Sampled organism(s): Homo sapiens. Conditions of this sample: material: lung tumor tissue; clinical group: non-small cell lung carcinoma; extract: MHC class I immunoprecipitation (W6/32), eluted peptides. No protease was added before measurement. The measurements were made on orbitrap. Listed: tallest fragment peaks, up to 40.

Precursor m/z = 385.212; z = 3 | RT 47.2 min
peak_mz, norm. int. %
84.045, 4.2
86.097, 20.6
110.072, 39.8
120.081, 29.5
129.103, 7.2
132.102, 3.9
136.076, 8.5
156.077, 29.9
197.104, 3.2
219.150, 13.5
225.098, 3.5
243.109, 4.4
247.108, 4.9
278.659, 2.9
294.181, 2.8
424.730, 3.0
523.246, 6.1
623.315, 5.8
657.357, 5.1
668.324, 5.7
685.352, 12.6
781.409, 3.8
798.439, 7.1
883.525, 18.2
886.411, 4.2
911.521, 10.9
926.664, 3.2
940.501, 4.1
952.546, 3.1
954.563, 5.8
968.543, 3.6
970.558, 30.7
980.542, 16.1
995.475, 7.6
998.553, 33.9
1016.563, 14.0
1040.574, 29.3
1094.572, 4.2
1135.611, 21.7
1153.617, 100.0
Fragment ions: y1+ (156.077), y2+ (243.109), y7+ (940.501), b4++ (278.659), b5+ (685.352), b6+ (798.439), b7+ (911.521), b8+ (998.553), y2-H2O+ (225.098), b2-NH3+ (197.104), b5-NH3+ (668.324), b6-NH3+ (781.409), b8-H2O+ (980.542), a5+ (657.357), a7+ (883.525), a8+ (970.558), prec+ (1153.617), immonium E-H2O (84.045), immonium L/I (86.097), immonium H (110.072)
Leading candidate: GRWREILSH, almost certain
Monoisotopic mass: 1152.6152 Da
Matched intensity: 66%
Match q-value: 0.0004
Precursor neutral mass: 1152.614 Da